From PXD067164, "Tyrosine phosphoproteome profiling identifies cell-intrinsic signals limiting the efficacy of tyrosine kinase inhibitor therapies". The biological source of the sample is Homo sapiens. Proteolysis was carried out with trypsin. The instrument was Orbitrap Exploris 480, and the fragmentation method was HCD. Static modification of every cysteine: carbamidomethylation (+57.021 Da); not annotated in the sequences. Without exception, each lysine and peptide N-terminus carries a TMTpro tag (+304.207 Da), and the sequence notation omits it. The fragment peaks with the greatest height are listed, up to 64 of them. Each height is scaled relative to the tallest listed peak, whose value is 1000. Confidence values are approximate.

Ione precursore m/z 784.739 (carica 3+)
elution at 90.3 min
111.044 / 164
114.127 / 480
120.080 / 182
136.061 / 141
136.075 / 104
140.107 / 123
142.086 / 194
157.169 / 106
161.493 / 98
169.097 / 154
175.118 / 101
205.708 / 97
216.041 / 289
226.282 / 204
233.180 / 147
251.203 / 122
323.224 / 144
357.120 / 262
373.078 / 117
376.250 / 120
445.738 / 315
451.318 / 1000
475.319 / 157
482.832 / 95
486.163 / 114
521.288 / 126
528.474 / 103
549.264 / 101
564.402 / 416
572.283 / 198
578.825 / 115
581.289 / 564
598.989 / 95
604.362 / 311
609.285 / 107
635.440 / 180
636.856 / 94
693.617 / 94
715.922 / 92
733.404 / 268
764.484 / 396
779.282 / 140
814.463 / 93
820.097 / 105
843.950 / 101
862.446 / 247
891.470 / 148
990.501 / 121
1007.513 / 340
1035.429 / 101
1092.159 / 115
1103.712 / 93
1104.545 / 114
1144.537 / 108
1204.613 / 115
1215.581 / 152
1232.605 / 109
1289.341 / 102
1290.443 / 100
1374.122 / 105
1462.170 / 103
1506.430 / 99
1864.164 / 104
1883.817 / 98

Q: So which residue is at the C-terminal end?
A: Lysine (K).

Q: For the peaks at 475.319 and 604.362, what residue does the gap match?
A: The observed gap, 129.043, agrees with the residue mass of glutamate (E), 129.043.

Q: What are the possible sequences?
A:
1) AVEEEQNGALY(+79.97)EAIK 0.99

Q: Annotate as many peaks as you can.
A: 136.075 immonium Y, 216.041 immonium Y(ph), 376.250 b1, 451.318 y1, 475.319 b2, 486.163 LY(+79.97)E internal, 564.402 y2, 604.362 b3, 635.440 y3, 733.404 b4, 764.484 y4, 862.446 b5, 990.501 b6, 1007.513 y5, 1104.545 b7, 1144.537 b8-NH3, 1204.613 a9, 1215.581 b9-NH3, 1232.605 b9

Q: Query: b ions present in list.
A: b1, b2, b3, b4, b5, b6, b7 and b9.

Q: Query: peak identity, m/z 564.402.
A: m/z 564.402 = y2; the last 2 residues (IK), charge 1+.